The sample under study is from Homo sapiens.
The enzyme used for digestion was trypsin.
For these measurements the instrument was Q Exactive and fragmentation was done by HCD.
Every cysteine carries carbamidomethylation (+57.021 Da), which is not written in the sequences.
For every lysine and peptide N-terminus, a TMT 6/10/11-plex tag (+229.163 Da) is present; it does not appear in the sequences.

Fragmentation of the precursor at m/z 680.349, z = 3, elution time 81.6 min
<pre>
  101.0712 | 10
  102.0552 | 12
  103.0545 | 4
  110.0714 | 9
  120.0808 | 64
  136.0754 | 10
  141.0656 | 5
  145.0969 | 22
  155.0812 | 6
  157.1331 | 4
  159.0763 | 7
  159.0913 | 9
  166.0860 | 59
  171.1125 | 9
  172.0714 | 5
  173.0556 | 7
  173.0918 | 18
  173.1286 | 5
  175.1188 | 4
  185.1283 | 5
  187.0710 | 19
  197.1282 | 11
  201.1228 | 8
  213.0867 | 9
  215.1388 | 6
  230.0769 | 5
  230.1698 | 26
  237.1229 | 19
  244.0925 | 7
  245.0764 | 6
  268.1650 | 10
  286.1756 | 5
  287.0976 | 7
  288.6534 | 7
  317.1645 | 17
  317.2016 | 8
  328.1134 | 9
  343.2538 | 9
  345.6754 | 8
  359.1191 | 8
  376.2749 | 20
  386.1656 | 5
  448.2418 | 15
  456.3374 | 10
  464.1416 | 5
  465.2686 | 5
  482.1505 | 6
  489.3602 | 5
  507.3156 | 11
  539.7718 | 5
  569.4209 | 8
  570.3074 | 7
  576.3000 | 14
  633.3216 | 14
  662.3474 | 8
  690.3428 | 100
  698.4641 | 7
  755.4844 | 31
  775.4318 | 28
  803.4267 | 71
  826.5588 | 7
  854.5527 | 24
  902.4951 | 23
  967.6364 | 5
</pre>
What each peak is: y1 at 166.0860, y2 at 237.1229, b1 at 317.2016, b2 at 448.2418, b3 at 576.3000, b4 at 633.3216, b5 at 690.3428, b6 at 803.4267, b7 at 902.4951, a5 at 662.3474, a6 at 775.4318, TA-CO internal at 145.0969, TA-H2O internal at 155.0812, AL-CO internal at 157.1331, GL internal at 171.1125, GN internal at 172.0714, TA internal at 173.0918, TV-CO internal at 173.1286, AL internal at 185.1283, LT-H2O internal at 197.1282, TV internal at 201.1228, LT internal at 215.1388, ND internal at 230.0769, DE internal at 245.0764, ALT-H2O internal at 268.1650, ALT internal at 286.1756, GND internal at 287.0976, NDE internal at 359.1191, VGND internal at 386.1656, Imm-Q at 101.0712, Imm-E at 102.0552, Imm-F at 120.0808, tag ion at 230.1698
Interpretation: SMQGGLVGNDETVALTAF
Est. probability: 0.99
Modifications: only the fixed ones; Calculated monoisotopic mass: 2038.0244 Da; Matched intensity: 68%; Observed mass: 2038.025 Da; Peptide ends: one end was not made by the enzyme; Order not fixed by the main ion series: G8-T16